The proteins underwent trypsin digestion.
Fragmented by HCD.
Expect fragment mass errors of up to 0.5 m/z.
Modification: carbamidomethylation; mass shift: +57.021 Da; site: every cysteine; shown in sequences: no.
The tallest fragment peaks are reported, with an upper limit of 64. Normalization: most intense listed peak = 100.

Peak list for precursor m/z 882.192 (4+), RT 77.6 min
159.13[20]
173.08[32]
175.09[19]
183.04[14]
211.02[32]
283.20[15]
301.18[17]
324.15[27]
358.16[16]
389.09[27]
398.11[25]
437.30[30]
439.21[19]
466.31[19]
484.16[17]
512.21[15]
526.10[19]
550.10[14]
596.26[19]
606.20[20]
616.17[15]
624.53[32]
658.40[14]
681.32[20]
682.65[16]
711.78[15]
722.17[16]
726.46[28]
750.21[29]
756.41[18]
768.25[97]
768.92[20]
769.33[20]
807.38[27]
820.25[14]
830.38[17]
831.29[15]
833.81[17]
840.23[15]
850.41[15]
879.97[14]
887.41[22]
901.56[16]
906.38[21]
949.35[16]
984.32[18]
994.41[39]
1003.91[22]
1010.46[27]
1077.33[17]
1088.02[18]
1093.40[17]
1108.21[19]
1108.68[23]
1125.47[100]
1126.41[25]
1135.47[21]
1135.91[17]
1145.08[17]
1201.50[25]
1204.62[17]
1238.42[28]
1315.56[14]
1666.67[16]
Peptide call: DGKPLLPEAEEKPKPLSESELIDELSEDFDR
Match confidence: 0.99
Formula: C154H245N37O57
Matched intensity: 40%
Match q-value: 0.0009
Interpreted peaks: y1 +R 175.09; y3 +FD 437.30; y5 +ED 681.32; y6 +S 768.25; y8 +EL 1010.46; y9 +D 1125.47; y10 +I 1238.42; b2 +DG 173.08; b3 +K 301.18; b4 +P 398.11; b6 +LL 624.53; b8 +PE 850.41; b10 2+ +AE 526.10; b20 2+ 1088.02; b21 2+ +L 1145.08; b22 2+ +I 1201.50; b3-H2O 283.20; y16 2+ or b26 3+ 949.35; y9 iso1 1126.41